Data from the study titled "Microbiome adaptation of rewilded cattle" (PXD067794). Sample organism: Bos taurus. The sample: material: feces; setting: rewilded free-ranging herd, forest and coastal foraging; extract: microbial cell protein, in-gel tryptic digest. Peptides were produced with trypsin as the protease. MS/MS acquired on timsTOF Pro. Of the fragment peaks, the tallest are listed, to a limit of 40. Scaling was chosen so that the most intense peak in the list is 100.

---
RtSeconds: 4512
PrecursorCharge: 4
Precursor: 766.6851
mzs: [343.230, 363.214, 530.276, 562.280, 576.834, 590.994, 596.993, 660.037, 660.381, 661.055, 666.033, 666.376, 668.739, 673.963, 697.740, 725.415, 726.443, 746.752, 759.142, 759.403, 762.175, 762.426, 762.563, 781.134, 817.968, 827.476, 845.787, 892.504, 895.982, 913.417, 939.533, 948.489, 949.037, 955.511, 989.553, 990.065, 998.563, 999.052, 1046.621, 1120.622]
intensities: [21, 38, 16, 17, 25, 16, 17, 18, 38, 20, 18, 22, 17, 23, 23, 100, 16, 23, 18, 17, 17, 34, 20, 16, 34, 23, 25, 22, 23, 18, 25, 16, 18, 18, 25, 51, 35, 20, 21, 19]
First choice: VFTVDHKLLPVGQTVFITIETPDGIPVK
Match confidence: high
Could also be: n/a
PTMs: none
Formula: C144H231N33O40
Backbone bonds with an ion: 7 of 27
Species: Bos taurus
Peaks accounted for: y3 = 343.230, y7 = 725.415, y7^2+ = 363.214, y9 = 955.511, b5 = 562.280, b15^2+ = 817.968, b18^2+ = 998.563, b20^3+ = 746.752, y18-NH3^2+ = 949.037, b17-NH3^2+ = 939.533, b18-H2O^2+ = 989.553, b18-NH3^2+ = 990.065, precursor-H2O^4+ = 762.175, precursor-NH3^4+ = 762.426